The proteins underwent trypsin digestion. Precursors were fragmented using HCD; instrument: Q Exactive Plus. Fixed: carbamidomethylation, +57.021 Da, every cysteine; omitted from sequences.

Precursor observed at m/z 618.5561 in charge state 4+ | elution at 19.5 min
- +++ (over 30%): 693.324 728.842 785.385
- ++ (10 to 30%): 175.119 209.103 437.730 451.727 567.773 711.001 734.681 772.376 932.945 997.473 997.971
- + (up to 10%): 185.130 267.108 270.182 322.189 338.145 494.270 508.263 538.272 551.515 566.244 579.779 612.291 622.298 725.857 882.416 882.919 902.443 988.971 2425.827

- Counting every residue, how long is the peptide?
  Residues: 23.

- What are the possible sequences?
  GVIAHETGHLAGGHPIRSDEMMR
Confidence: 0.99
Competing matches: nothing close

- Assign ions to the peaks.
  175.119 y1+; 185.130 internal-IA; 209.103 internal-AH; 267.108 internal-HE; 270.182 b3+; 322.189 internal-IAH; 338.145 internal-AHE; 451.727 b9++; 508.263 b10++; 566.244 y4+; 567.773 y9++; 622.298 y17+++; 693.324 y12++; 711.001 y19+++; 728.842 y13++; 734.681 y20+++; 772.376 y21+++; 785.385 y14++; 882.416 y16++; 882.919 y16++ 13C; 902.443 b9+; 932.945 y17++; 997.473 y18++; 997.971 y18++ 13C